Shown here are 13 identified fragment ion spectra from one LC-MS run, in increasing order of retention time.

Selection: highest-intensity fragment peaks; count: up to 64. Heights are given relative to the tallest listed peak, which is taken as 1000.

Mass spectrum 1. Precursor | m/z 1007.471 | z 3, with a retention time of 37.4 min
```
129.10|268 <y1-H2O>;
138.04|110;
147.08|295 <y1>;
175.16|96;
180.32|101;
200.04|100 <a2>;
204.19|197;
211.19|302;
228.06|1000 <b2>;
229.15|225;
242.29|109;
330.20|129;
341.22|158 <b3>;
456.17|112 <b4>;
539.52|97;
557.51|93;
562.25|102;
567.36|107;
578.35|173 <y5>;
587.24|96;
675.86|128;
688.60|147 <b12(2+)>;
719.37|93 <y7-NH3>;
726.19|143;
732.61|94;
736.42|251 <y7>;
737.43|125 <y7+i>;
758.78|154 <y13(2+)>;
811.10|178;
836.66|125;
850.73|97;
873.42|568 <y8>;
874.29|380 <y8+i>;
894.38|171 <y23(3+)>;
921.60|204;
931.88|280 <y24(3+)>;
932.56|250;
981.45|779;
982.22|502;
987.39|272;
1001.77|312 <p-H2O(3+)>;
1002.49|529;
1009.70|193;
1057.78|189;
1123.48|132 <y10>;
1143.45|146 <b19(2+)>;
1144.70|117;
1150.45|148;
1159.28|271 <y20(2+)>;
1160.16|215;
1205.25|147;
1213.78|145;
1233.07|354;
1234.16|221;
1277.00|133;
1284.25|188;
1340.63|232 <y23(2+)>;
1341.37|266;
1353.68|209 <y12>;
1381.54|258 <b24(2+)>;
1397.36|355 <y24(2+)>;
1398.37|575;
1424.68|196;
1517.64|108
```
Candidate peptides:
1) VQIDTFKENENGEYTEHLHSASCQIK (strong)

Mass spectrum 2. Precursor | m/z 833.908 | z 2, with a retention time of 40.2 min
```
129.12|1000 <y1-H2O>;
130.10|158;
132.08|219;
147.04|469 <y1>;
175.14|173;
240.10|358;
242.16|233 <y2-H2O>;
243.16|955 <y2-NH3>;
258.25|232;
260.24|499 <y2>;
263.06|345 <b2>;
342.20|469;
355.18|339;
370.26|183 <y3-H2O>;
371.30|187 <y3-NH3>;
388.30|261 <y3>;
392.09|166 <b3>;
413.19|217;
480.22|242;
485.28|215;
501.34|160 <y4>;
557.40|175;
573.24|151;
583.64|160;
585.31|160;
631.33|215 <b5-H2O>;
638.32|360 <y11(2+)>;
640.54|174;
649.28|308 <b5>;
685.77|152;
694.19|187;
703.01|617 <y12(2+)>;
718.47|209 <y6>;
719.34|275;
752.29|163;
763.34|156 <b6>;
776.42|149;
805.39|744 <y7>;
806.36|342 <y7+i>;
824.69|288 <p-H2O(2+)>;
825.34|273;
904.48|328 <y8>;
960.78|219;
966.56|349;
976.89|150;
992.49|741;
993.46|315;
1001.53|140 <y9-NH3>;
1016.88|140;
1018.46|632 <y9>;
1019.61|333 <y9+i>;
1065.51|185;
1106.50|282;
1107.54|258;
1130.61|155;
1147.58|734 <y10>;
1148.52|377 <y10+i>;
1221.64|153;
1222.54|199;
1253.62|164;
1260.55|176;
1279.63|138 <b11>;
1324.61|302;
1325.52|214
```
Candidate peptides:
1) FDEKENVSNCIQLK (strong)

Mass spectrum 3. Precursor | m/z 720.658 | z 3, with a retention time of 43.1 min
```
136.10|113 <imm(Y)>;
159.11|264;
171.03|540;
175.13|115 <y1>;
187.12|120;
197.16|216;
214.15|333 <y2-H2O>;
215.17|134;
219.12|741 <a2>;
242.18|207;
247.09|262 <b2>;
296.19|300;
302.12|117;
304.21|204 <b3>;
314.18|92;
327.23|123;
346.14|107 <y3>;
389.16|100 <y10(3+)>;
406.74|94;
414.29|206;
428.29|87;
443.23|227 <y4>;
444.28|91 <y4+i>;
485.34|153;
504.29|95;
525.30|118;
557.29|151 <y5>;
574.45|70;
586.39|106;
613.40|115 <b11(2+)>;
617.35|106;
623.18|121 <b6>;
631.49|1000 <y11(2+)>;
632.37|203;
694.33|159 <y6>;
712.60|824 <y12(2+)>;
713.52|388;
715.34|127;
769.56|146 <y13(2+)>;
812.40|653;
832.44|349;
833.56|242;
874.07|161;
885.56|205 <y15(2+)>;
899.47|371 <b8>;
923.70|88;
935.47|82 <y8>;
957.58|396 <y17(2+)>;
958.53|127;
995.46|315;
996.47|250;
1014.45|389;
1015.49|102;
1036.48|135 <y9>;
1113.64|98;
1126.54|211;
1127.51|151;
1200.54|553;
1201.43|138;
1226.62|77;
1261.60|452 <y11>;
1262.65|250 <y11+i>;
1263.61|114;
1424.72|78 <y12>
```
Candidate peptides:
1) DMGSCEIYPQTIQHNPNGR (strong)

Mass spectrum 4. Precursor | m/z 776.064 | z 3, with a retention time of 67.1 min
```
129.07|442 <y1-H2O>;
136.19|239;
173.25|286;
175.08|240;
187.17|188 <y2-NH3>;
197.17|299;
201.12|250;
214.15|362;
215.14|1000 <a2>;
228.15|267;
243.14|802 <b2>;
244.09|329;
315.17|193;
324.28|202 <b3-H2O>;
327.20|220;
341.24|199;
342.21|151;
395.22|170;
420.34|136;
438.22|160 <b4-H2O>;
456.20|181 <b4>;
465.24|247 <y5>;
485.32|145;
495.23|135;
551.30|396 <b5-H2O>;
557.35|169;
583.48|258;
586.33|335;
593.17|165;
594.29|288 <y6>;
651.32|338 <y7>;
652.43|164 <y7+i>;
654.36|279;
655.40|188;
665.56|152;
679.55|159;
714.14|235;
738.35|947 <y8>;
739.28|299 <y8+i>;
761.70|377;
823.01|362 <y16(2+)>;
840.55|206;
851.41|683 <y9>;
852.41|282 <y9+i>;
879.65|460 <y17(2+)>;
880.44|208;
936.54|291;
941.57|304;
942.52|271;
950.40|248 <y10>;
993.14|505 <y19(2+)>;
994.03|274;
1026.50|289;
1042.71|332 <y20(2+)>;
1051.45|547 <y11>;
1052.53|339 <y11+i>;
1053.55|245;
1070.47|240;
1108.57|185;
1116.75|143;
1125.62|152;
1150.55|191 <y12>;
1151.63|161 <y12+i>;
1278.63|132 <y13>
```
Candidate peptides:
1) ELVNLIDNHQVTVISGETGCGK (strong)

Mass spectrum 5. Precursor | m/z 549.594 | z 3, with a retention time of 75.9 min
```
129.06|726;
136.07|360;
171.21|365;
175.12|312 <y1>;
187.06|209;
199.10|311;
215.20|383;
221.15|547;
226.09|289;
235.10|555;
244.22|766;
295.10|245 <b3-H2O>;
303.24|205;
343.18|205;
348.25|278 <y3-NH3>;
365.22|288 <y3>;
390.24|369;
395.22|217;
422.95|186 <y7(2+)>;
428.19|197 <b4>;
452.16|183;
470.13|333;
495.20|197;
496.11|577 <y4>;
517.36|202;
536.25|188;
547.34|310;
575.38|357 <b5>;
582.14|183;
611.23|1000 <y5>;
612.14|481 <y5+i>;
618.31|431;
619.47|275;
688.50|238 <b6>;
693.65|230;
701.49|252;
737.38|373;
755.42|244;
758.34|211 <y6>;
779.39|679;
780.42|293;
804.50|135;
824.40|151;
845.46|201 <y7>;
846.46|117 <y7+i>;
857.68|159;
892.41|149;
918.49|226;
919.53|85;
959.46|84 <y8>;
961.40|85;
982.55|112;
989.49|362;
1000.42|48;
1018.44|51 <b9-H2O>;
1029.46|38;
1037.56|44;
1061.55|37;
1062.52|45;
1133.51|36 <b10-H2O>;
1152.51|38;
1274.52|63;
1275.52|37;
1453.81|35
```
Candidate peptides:
1) KIADFLNSFDMSCR (strong)

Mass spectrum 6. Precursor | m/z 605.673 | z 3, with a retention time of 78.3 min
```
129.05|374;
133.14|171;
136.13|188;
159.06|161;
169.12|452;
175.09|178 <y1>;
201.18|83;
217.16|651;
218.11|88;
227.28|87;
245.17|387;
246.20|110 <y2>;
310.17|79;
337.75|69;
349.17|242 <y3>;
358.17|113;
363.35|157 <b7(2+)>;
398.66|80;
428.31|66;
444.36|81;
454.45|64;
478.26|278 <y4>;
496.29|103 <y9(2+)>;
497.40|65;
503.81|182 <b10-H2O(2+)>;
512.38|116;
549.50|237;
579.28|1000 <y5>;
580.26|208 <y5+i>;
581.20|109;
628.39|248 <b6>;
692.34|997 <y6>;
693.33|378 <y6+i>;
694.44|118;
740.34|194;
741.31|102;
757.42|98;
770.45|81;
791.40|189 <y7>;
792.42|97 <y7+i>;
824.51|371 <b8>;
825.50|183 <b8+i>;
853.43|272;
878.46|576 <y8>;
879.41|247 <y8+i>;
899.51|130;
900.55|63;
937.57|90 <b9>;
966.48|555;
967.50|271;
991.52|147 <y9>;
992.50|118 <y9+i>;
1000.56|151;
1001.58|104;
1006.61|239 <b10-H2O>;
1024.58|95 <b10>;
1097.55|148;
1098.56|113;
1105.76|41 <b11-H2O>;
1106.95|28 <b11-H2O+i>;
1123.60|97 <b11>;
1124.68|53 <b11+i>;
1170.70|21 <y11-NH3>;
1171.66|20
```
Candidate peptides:
1) LKESVAPVLSVLTECAR (strong)

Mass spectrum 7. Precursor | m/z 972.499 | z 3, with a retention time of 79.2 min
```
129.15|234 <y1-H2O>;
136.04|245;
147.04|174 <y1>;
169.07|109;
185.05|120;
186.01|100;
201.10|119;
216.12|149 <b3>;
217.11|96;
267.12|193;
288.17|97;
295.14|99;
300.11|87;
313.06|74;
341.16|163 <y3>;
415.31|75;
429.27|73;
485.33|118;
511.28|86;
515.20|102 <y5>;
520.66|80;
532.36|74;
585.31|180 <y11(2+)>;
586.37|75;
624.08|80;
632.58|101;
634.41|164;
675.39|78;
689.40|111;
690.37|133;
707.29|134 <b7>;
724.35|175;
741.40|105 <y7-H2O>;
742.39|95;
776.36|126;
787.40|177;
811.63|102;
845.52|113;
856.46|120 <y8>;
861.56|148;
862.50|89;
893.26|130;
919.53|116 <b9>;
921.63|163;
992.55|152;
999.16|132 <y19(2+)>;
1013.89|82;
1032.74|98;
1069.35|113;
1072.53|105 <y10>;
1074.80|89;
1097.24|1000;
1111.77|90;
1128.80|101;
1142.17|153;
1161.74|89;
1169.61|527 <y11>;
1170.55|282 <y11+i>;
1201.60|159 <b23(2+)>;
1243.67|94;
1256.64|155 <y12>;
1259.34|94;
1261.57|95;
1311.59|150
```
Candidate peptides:
1) ASGQSFEVILKSPSDLSPESPMLSSPPK (strong)

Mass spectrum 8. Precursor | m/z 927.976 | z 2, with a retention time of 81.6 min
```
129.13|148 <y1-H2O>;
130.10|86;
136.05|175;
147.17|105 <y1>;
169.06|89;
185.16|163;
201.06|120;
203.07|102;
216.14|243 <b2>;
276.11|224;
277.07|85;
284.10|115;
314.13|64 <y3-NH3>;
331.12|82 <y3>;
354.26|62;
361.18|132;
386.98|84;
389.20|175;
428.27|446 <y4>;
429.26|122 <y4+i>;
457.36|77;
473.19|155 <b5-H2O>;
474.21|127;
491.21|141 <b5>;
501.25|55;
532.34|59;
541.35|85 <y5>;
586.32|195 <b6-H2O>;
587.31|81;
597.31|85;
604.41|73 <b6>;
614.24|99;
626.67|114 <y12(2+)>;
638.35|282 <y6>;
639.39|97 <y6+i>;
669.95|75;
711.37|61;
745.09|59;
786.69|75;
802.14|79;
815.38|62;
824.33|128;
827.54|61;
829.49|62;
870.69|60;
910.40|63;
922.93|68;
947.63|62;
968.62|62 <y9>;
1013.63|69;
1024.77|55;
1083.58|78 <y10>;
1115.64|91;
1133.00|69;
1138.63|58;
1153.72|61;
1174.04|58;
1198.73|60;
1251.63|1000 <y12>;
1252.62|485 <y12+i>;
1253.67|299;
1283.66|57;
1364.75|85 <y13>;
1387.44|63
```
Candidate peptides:
1) SQFGALPADCNIPLPPSK (strong)

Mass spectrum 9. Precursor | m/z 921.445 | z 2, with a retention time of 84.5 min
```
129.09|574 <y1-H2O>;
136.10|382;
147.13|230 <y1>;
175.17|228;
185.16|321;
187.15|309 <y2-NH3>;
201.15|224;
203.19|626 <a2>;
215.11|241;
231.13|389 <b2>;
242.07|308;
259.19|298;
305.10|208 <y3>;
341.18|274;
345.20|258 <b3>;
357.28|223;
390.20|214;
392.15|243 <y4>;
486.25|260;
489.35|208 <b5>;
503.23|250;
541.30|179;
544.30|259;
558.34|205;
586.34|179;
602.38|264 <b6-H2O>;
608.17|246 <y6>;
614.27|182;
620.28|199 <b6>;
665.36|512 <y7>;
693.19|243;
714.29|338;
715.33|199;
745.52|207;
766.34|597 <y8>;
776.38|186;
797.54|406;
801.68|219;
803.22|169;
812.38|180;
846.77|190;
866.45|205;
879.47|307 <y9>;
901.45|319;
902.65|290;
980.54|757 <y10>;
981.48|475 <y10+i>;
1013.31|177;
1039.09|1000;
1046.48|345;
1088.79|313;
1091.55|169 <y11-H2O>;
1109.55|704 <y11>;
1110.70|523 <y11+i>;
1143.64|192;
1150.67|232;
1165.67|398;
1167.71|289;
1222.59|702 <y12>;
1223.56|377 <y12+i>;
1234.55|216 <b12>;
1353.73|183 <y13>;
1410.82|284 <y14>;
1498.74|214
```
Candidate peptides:
1) MVNSGMLETITGCISTGK (strong)

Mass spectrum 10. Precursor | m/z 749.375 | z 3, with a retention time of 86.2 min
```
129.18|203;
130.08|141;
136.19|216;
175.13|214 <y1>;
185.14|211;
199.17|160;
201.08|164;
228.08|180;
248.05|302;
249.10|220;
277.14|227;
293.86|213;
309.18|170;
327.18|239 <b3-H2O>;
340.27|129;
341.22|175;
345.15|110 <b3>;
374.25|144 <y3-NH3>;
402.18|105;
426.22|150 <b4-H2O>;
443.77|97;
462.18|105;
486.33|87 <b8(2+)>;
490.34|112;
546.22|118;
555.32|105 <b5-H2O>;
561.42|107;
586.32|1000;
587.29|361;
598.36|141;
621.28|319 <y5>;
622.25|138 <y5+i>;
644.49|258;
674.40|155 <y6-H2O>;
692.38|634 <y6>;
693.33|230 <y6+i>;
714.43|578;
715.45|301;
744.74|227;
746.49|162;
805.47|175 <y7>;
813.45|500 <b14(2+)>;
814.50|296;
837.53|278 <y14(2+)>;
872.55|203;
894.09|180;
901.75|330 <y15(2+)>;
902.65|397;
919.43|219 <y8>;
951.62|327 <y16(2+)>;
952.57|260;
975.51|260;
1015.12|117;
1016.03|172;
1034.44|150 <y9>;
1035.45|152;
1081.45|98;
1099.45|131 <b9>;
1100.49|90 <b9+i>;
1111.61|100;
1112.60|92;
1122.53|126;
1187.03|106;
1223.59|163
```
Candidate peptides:
1) ESQVELREQIDNLATELCR (strong)

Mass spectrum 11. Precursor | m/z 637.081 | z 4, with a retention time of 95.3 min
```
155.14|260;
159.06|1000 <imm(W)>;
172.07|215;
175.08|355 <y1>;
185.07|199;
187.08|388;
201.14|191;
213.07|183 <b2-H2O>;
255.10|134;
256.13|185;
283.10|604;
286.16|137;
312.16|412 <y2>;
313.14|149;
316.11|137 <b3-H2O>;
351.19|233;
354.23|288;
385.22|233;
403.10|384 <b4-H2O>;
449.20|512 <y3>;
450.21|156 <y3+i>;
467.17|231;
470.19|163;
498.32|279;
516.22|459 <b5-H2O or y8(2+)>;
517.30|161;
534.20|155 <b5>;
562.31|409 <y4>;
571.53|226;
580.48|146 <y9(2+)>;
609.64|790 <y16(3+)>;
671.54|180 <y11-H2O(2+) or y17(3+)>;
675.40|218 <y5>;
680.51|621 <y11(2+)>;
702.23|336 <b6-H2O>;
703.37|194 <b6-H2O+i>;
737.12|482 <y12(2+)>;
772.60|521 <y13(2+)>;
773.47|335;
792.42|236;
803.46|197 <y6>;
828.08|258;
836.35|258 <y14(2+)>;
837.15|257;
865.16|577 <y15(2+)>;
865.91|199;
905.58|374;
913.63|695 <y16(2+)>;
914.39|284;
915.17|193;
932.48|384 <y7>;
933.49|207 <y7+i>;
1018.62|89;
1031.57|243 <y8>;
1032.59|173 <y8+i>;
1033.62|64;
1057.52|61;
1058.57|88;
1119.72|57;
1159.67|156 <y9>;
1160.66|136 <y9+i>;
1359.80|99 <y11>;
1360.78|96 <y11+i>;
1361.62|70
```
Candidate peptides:
1) ETCSLWPGQALSLQVEQLLHHR (strong)

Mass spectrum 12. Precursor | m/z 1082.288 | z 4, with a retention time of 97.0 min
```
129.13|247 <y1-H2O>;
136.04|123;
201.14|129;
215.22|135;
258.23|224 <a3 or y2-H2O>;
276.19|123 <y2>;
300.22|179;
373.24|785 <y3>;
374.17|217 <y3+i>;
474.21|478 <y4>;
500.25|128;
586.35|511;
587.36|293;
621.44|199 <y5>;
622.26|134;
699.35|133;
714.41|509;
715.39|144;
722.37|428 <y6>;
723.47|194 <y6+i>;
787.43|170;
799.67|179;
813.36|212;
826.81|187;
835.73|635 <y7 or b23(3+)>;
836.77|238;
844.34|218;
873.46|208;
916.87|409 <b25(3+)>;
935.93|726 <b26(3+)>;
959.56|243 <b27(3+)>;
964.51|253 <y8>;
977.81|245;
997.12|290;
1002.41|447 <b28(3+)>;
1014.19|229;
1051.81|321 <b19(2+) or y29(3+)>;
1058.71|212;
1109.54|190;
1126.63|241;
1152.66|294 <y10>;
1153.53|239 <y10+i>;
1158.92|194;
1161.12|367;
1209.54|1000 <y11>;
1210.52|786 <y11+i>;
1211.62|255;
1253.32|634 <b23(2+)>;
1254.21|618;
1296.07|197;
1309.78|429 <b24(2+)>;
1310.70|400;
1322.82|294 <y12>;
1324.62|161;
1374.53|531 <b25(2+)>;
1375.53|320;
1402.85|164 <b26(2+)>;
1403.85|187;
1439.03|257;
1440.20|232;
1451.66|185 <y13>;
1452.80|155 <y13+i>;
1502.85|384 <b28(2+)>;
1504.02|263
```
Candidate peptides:
1) STPGLRPQHLSGLEMIRDLCDGQLEGAEIGSTEITFTPEK (strong)

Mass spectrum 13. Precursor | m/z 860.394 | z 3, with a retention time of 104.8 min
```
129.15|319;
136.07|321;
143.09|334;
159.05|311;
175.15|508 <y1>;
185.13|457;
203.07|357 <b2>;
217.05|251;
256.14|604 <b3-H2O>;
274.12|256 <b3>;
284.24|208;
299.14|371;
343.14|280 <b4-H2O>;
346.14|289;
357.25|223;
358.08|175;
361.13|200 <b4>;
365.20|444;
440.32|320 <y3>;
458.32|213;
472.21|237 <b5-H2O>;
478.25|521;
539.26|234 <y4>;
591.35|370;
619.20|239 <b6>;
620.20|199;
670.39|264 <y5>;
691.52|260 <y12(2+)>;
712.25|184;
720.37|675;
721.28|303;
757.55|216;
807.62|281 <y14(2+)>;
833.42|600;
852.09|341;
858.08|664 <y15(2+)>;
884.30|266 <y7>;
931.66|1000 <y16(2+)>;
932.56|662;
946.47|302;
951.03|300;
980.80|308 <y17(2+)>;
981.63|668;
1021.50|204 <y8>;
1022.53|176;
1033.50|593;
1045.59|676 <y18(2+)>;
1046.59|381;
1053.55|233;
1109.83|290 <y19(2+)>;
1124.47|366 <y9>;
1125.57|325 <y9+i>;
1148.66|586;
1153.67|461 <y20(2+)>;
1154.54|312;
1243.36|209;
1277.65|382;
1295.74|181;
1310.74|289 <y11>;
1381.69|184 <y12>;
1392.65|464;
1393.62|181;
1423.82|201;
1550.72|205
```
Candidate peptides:
1) DSASEEVFTTMASVCHTLMVQHR (strong)

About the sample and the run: Species sampled: Homo sapiens. The sample: strain: HEK; material: cell lysate; extract: GFP-Trap immunoprecipitation, on-bead trypsin/LysC digest; time: 2 days after transfection. Proteins were proteolysed with trypsin. Setup: Orbitrap Fusion, HCD. Fragment tolerance: 0.5 m/z.